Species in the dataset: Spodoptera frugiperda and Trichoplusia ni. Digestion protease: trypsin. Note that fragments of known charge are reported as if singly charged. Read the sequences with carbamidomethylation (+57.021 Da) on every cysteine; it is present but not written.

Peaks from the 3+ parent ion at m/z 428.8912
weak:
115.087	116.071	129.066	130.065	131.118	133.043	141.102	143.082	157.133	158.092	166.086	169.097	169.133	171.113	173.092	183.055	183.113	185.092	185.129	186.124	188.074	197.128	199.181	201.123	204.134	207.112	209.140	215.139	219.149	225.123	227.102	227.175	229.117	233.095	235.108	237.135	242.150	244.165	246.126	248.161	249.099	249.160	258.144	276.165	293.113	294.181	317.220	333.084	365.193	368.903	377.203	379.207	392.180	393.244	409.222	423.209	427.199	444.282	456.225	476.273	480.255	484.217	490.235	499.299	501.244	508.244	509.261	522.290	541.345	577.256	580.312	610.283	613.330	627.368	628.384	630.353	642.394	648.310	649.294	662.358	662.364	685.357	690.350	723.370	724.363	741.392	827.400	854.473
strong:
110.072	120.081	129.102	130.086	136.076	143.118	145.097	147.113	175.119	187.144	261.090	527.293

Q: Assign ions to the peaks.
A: 147.11 = y1, 377.20 = y3, 476.27 = y4, 613.33 = y5, 741.39 = y6, 854.47 = y7, 171.11 = b2, 129.10 = y1-H2O, 130.09 = y1-NH3, 258.14 = y2-H2O, 724.36 = y6-NH3, 143.12 = a2, 365.19 = int QHV, 379.21 = int IQH, 110.07 = imm(H)

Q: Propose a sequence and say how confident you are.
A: GLMEIQHVTEK 0.99

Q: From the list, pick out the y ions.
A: y1, y3, y4, y5, y6 and y7.

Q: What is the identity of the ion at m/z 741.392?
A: m/z 741.392 is identified as y6, representing the last 6 residues (QHVTEK), charge 1+.

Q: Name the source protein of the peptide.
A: Gonadal protein gdl (LOC118281310, A0A2H1X340, Spodoptera frugiperda), residues 60 to 70 (not unique: other genes encoding it, 1).

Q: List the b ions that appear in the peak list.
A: b2.